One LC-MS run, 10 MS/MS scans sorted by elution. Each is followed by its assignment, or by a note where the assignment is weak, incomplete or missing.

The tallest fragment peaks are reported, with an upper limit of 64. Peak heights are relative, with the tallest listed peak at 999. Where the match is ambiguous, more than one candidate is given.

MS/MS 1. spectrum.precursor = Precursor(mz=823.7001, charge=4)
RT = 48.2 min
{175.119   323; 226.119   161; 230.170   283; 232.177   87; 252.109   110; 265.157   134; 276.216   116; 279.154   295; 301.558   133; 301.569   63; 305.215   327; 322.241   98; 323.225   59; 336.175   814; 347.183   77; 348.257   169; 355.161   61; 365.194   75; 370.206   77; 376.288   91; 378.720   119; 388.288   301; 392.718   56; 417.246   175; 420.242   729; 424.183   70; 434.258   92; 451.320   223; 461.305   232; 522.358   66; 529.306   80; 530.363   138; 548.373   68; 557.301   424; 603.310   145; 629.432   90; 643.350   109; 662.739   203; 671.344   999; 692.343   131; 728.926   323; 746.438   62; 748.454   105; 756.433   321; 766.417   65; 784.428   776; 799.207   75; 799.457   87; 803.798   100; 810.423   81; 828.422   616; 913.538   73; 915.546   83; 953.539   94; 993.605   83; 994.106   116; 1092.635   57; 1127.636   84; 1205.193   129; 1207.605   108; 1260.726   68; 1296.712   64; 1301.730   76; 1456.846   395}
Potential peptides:
1. (+304.21)-DHNIPQES(+79.97)PK(+304.21)PVK(+304.21)PQGELER as its M+1 isotope, probability 99%
Intensity explained: 69%; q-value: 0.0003; Organism: Mus musculus; Observed mass: 3290.771 Da (M+1 peak)
Peak annotations: 671.344 [b3], 336.175 [b3^2+], 784.428 [b4], 420.242 [b1], 828.422 [y7], 557.301 [b2], 1456.846 [y10], 305.215 [intact tag], 175.119 [y1], 728.926 [y10^2+], 756.433 [a4], 279.154 [b2^2+], 662.739 [y12^3+], 417.246 [y3], 226.119 [internal PQ], 603.310 [y5], 530.363 [internal PK(+304.21)], 1205.193 [y16-H3PO4^2+], 994.106 [y12^2+ M+1], 252.109 [internal HN], 643.350 [a3], 1207.605 [b8-H3PO4], 629.432 [internal K(+304.21)PV], 993.605 [y12^2+], 529.306 [a2], 365.194 [internal HNI], 1260.726 [y8], 766.417 [b4-H2O], 355.161 [internal PQE], 1092.635 [y14-H3PO4^2+], 392.718 [b4^2+]

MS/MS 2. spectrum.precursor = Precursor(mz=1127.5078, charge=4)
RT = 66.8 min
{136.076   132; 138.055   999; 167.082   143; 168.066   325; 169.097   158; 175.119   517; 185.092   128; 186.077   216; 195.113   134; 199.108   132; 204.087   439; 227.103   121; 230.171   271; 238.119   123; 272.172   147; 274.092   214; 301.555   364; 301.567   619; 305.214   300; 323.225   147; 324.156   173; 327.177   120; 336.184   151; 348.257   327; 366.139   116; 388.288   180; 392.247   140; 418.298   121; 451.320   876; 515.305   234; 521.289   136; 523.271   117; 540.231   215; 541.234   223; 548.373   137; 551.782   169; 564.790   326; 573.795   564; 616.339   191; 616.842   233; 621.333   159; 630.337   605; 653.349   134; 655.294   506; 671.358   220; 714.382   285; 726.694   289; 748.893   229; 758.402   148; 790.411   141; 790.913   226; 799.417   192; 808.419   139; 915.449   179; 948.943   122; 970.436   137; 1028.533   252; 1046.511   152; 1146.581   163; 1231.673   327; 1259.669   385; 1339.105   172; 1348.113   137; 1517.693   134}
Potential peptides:
1. (+304.21)-SRGEHSSTLPASTPSYTSGTS(+79.97)PTSLSSLEEDSDSS(+79.97)PSRR as its M+2 isotope, probability 35%
2. (+304.21)-SRGEHSSTLPASTPSYTSGTS(+79.97)PTSLSSLEEDSDS(+79.97)SPSRR as its M+2 isotope, probability 10%
3. (+304.21)-SRGEHSSTLPASTPSYTSGT(+79.97)SPTSLSSLEEDSDSS(+79.97)PSRR as its M+2 isotope, probability 5%
4. other, probability 50%
The site of the modification is ambiguous.
Observed mass: 4506.002 Da (M+2 peak)
Peak annotations (top candidate): 630.337 [b9^2+], 573.795 [b8^2+], 175.119 [y1], 1259.669 [b9], 1231.673 [a9], 564.790 [b8-H2O^2+], 305.214 [intact tag], 714.382 [b11^2+], 515.305 [y4], 748.893 [b12-H2O^2+], 671.358 [y6-H3PO4], 799.417 [b13-H2O^2+], 1146.581 [b8], 621.333 [b9-H2O^2+], 336.184 [y6-H3PO4^2+], 392.247 [b1], 808.419 [b13^2+], 136.076 [Imm-Y], 523.271 [b7^2+]

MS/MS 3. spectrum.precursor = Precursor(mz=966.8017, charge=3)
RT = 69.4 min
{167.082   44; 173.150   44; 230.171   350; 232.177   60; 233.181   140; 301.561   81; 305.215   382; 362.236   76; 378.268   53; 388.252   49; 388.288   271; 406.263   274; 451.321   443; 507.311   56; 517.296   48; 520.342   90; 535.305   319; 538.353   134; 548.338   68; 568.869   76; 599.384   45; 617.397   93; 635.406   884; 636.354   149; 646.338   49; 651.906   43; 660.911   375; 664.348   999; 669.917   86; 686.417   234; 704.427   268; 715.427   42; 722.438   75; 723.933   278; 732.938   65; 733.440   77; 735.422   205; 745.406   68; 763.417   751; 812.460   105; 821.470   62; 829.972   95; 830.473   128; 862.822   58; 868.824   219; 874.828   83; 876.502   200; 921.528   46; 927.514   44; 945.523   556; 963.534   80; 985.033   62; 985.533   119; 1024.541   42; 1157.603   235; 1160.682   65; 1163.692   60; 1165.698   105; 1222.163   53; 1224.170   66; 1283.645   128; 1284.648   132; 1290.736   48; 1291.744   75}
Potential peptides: unassigned
Observed mass: 2897.383 Da

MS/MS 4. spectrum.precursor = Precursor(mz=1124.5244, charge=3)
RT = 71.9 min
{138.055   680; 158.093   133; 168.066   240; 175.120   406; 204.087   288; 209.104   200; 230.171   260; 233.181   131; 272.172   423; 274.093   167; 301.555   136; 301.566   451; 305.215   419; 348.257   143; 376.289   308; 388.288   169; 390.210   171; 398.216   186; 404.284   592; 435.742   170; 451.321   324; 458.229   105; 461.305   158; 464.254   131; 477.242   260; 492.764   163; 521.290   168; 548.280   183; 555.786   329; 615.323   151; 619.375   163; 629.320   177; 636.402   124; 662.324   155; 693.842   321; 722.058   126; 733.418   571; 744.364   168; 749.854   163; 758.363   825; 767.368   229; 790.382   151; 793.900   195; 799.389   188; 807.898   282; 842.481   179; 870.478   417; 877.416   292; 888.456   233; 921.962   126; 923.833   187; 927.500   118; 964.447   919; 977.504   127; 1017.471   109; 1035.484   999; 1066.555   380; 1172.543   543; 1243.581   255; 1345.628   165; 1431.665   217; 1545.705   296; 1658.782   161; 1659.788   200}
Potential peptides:
1. (+304.21)-VGGTNHGGGS(+79.97)FEEVLNSTAHASSQNASAGSR as its M+1 isotope, probability 99%
Intensity explained: 63%; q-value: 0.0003; Organism: Mus musculus; Observed mass: 3370.551 Da (M+1 peak)
Peak annotations: 1035.484 [y11], 964.447 [y10], 758.363 [b13-H3PO4^2+], 404.284 [b1], 733.418 [b5], 1172.543 [y12], 305.215 [intact tag], 870.478 [b6], 175.120 [y1], 555.786 [b10-H3PO4^2+], 693.842 [b12-H3PO4^2+], 376.289 [a1], 1545.705 [y16], 877.416 [y9], 807.898 [b14-H3PO4^2+], 477.242 [y5], 1243.581 [y13], 1431.665 [y15], 1659.788 [y17 M+1], 209.104 [internal AH], 548.280 [y6], 842.481 [a6], 629.320 [b11-H3PO4^2+], 390.210 [y4], 435.742 [b6^2+], 492.764 [b8^2+], 619.375 [b4], 1658.782 [y17], 461.305 [b2], 662.324 [y7], 790.382 [y8], 158.093 [y1-NH3], 464.254 [b7^2+], 927.500 [b7], 1017.471 [y11-H2O]

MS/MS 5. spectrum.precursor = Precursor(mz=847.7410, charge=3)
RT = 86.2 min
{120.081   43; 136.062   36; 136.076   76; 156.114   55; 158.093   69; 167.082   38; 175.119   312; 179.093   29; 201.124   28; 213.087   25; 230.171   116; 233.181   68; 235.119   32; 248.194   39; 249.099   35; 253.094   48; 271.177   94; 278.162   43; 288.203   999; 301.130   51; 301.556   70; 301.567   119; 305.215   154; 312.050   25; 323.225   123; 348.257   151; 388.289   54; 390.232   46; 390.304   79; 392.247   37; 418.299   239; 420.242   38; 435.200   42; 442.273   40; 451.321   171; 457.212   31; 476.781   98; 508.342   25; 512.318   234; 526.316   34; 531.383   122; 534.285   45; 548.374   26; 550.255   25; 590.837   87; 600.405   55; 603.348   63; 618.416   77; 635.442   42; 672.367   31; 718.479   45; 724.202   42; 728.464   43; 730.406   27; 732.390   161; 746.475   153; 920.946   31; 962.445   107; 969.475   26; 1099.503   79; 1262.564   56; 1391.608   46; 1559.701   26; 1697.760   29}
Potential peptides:
1. (+304.21)-LLSQHS(+79.97)VEYHDDELSDLR as its M+1 isotope, probability 99%
Intensity explained: 64%; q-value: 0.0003; Organism: Mus musculus; Observed mass: 2540.201 Da (M+1 peak)
Peak annotations: 288.203 [y2], 175.119 [y1], 418.299 [b1], 732.390 [y6], 305.215 [intact tag], 746.475 [b4], 531.383 [b2], 962.445 [y8], 476.781 [b6-H3PO4^2+], 271.177 [y2-NH3], 590.837 [b8-H3PO4^2+], 1099.503 [y9], 390.304 [a1], 618.416 [b3], 136.076 [Imm-Y], 158.093 [y1-NH3], 603.348 [y5], 1262.564 [y10], 600.405 [b3-H2O], 301.130 [internal YH], 253.094 [internal HD], 1391.608 [y11], 718.479 [a4], 728.464 [b4-H2O], 442.273 [b5^2+], 526.316 [b7-H3PO4^2+], 672.367 [b9-H3PO4^2+], 201.124 [internal LS], 1559.701 [y13-H3PO4], 550.255 [y9^2+]

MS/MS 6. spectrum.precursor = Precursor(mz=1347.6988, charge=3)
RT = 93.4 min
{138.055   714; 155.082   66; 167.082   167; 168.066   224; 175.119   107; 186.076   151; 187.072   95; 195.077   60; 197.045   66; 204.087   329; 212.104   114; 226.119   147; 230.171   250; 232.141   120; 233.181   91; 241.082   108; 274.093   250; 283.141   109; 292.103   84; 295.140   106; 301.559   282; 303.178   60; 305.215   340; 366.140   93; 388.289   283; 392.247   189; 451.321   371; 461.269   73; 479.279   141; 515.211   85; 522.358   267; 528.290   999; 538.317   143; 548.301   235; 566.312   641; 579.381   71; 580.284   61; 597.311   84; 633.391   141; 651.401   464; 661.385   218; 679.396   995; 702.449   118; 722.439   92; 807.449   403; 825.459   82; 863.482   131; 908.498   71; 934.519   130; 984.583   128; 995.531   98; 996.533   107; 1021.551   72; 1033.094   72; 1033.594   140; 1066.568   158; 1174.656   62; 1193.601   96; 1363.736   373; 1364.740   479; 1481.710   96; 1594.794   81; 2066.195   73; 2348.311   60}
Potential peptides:
1. (+304.21)-SSSLPSASGDSSNLPNAPATK(+304.21)PSIASTPLS(+79.97)PQAGR as its M+2 isotope, probability 80%
2. (+304.21)-SSSLPSASGDSSNLPNAPATK(+304.21)PSIAST(+79.97)PLSPQAGR as its M+2 isotope, probability 15%
The site of the modification is ambiguous.
Observed mass: 4040.075 Da (M+2 peak)
Peak annotations (top candidate): 528.290 [y5], 679.396 [b4], 566.312 [b3], 1364.740 [y14-H3PO4 M+1], 651.401 [a4], 807.449 [y8-H3PO4], 1363.736 [y14-H3PO4], 305.215 [intact tag], 548.301 [b3-H2O], 661.385 [b4-H2O], 392.247 [b1], 1066.568 [y11-H3PO4], 226.119 [internal PQ], 538.317 [a3], 479.279 [b2], 1033.594 [y18-H3PO4^2+ M+1], 863.482 [b6], 934.519 [b7], 232.141 [y2], 702.449 [internal PATK(+304.21)], 212.104 [internal PN], 283.141 [internal PNA], 175.119 [y1], 996.533 [y10-H3PO4 M+1], 995.531 [y10-H3PO4], 1481.710 [b13], 1193.601 [b10], 515.211 [internal PSASGD], 597.311 [y6-H3PO4], 1594.794 [b14], 461.269 [b2-H2O], 1033.094 [y18-H3PO4^2+], 1021.551 [b8], 908.498 [y9-H3PO4], 303.178 [y3]

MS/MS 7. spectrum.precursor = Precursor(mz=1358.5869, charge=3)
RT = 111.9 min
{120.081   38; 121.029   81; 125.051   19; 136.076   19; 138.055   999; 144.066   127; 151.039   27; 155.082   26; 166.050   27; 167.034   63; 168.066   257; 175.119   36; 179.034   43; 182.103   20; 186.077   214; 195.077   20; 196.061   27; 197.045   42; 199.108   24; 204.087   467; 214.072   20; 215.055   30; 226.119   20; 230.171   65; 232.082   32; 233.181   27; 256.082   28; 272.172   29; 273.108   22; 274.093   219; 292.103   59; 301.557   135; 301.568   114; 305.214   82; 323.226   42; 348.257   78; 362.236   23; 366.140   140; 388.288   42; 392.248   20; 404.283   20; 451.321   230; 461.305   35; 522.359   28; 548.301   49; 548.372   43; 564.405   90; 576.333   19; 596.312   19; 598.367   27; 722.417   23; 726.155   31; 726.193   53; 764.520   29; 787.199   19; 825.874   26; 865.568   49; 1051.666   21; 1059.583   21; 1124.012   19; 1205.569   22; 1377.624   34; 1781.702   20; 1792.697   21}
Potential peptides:
1. (+304.21)-QDRENEEGDTGNWYS(+79.97)S(+79.97)DEDEGGSSVTSILK(+304.21) as its M+1 isotope, probability 10%
2. (+304.21)-QDRENEEGDTGNWY(+79.97)SS(+79.97)DEDEGGSSVTSILK(+304.21) as its M+1 isotope, probability 10%
3. (+304.21)-QDRENEEGDTGNWY(+79.97)SSDEDEGGS(+79.97)SVTSILK(+304.21) as its M+1 isotope, probability 10%
4. (+304.21)-QDRENEEGDTGNWY(+79.97)S(+79.97)SDEDEGGSSVTSILK(+304.21) as its M+1 isotope, probability 10%
5. other, probability 60%
The site of the modification is ambiguous.
Observed mass: 4072.739 Da (M+1 peak)
Peak annotations (top candidate): 451.321 [y1], 564.405 [y2], 305.214 [intact tag], 865.568 [y5], 548.301 [b2], 1377.624 [b9], 764.520 [y4], 598.367 [y9^2+], 1205.569 [b7], 1051.666 [y7], 136.076 [Imm-Y]

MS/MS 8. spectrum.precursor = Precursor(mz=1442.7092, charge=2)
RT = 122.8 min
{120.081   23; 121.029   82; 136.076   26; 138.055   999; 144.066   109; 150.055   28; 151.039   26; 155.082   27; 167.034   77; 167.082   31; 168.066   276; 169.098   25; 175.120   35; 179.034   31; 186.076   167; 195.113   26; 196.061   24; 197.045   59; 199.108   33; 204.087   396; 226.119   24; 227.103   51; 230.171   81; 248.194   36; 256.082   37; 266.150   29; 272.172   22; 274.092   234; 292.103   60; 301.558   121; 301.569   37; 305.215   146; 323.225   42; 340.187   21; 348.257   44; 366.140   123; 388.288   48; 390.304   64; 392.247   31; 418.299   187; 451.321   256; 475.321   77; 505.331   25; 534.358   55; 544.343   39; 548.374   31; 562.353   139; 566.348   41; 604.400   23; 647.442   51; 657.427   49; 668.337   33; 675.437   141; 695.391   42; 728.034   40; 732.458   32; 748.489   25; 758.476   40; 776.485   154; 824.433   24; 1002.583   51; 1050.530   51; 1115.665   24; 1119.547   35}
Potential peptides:
1. (+304.21)-LGSLTPEIVST(+79.97)PSS(+79.97)PEEEDK(+304.21) as its M+1 isotope, probability 40%
2. (+304.21)-LGSLTPEIVS(+79.97)TPSS(+79.97)PEEEDK(+304.21) as its M+1 isotope, probability 30%
3. (+304.21)-LGSLTPEIVSTPS(+79.97)S(+79.97)PEEEDK(+304.21) as its M+1 isotope, probability 10%
4. other, probability 20%
The site of the modification is ambiguous.
Observed mass: 2883.404 Da (M+1 peak)
Peak annotations (top candidate): 451.321 [y1], 418.299 [b1], 776.485 [b5], 305.215 [intact tag], 675.437 [b4], 562.353 [b3], 475.321 [b2], 390.304 [a1], 534.358 [a3], 647.442 [a4], 1002.583 [b7], 1050.530 [y6], 657.427 [b4-H2O], 695.391 [y3], 566.348 [y2], 758.476 [b5-H2O], 544.343 [b3-H2O], 1119.547 [y7-H3PO4], 748.489 [a5], 1115.665 [b8], 824.433 [y4], 340.187 [internal PEI]

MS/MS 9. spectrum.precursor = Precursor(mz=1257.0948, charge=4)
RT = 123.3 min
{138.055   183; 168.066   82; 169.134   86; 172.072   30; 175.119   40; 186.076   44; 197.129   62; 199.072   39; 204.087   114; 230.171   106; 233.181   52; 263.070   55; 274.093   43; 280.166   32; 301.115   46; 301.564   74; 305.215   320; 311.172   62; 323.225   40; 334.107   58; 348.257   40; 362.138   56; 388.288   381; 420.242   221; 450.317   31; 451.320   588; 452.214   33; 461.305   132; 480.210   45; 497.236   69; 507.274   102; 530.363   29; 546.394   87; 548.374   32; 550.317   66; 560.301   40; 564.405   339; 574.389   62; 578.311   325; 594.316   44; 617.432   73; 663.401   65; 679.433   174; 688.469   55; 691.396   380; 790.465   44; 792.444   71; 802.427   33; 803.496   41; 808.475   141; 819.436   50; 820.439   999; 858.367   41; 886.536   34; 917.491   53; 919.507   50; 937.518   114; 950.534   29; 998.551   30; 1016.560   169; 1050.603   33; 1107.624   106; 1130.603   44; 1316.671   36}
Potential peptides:
1. (+304.21)-DSALEPVNGEVM(+15.99)DAALK(+304.21)PS(+79.97)LTTEDEDS(+79.97)TSEGLEEDLK(+304.21) as its M+2 isotope, probability 10%
2. (+304.21)-DSALEPVNGEVM(+15.99)DAALK(+304.21)PSLTTEDEDS(+79.97)TS(+79.97)EGLEEDLK(+304.21) as its M+2 isotope, probability 10%
3. (+304.21)-DSALEPVNGEVM(+15.99)DAALK(+304.21)PS(+79.97)LTTEDEDSTS(+79.97)EGLEEDLK(+304.21) as its M+2 isotope, probability 5%
4. (+304.21)-DSALEPVNGEVM(+15.99)DAALK(+304.21)PSLTTEDEDS(+79.97)T(+79.97)SEGLEEDLK(+304.21) as its M+2 isotope, probability 5%
5. other, probability 70%
The site of the modification is ambiguous.
Observed mass: 5024.350 Da (M+2 peak)
Peak annotations (top candidate): 820.439 [b5], 451.320 [y1], 691.396 [b4], 564.405 [y2], 578.311 [b3], 305.215 [intact tag], 420.242 [b1], 679.433 [y3], 1016.560 [b7], 808.475 [y4], 937.518 [y5], 1107.624 [y7], 507.274 [b2], 546.394 [y2-H2O], 169.134 [internal PV-CO], 617.432 [internal ALK(+304.21)], 792.444 [a5], 497.236 [internal PVNGE], 550.317 [a3], 663.401 [a4], 197.129 [internal PV], 311.172 [internal PVN], 334.107 [internal M(+15.99)DA], 362.138 [internal VM(+15.99)D], 263.070 [internal M(+15.99)D], 688.469 [internal AALK(+304.21)], 917.491 [b6], 919.507 [y5-H2O], 301.115 [internal NGE], 790.465 [y4-H2O], 1130.603 [b8], 560.301 [b3-H2O], 1316.671 [b10], 1050.603 [y6], 802.427 [b5-H2O], 998.551 [b7-H2O], 172.072 [internal NG], 530.363 [internal K(+304.21)P]

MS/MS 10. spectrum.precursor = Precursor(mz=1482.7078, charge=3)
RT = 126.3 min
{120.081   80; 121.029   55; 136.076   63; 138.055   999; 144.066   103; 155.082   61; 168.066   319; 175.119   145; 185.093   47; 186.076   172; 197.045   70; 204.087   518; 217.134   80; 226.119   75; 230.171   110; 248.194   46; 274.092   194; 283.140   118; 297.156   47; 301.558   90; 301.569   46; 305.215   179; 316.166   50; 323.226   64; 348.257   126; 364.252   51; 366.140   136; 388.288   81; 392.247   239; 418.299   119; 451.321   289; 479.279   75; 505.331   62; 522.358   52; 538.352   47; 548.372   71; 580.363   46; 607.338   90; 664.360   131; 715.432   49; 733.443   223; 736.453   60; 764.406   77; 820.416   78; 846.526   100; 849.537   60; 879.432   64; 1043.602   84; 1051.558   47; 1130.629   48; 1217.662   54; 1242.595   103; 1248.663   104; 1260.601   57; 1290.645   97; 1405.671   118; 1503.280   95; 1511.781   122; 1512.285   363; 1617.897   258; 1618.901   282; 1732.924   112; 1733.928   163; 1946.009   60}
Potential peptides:
1. (+304.21)-SSQGSS(+79.97)M(+15.99)EIDPQ(+0.98)ATEPGQLRPDDSLTVSSPFAAAIAGAVR as its M+1 isotope, probability 40%
2. (+304.21)-SSQGSS(+79.97)M(+15.99)EIDPQATEPGQLRPDDSLTVSSPFAAAIAGAVR as its M+2 isotope, probability 30%
3. (+304.21)-SSQGS(+79.97)SM(+15.99)EIDPQATEPGQLRPDDSLTVSSPFAAAIAGAVR as its M+2 isotope, probability 15%
4. other, probability 15%
Organism: Mus musculus; Observed mass: 4445.102 Da (M+1 peak)
Peak annotations (top candidate): 1512.285 [y30^2+], 1618.901 [y17 M+1], 1617.897 [y17], 392.247 [b1], 305.215 [intact tag], 1733.928 [y18 M+1], 175.119 [y1], 664.360 [b4], 283.140 [internal PGQ], 1732.924 [y18], 1248.663 [y25^2+], 1503.280 [y30-H2O^2+], 607.338 [b3], 1043.602 [y11], 120.081 [Imm-F], 820.416 [b6-H3PO4], 479.279 [b2], 1217.662 [y13], 364.252 [a1], 316.166 [internal PFA], 1130.629 [y12]

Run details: The sample comes from Mus musculus. Sample conditions: material: brain. The protease here was trypsin. The fragmentation method was HCD, and the measurements were made on Q Exactive HF.